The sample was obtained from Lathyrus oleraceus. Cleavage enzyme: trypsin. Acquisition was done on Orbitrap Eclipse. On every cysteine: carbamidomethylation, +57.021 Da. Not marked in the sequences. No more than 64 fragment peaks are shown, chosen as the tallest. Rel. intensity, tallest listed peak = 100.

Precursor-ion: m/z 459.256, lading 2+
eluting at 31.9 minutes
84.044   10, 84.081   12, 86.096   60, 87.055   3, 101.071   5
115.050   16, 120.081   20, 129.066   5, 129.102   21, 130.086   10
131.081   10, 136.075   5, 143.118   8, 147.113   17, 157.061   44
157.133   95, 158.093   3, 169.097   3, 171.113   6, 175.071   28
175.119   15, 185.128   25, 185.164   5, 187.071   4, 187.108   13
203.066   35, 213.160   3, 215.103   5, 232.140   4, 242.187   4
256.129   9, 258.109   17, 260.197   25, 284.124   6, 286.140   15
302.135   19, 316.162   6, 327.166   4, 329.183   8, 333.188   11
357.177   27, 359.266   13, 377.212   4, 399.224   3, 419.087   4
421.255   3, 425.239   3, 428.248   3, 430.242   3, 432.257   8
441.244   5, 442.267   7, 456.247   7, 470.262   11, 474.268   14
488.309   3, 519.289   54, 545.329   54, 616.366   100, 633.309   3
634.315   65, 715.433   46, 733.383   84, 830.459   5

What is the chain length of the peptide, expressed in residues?
9 residues.

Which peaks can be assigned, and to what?
175.12  y1
232.14  y2
333.19  y3
432.26  y4
519.29  y5
634.32  y6
733.38  y7
185.13  b2
399.22  b4
158.09  y1-NH3
316.16  y3-NH3
157.13  a2
86.10  imm(L/I)

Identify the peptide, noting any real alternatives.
{"AIVDSVTGR": 0.99}
Apparently also in the isolation window: SDVAGEVLK, 2+, precursor 459.25. Ions: y1 147.11, b2 203.07, y2 260.20, b3 302.14, y3 359.27, y4 488.31, y5 545.33, y6 616.37, y7 715.43, y8 830.46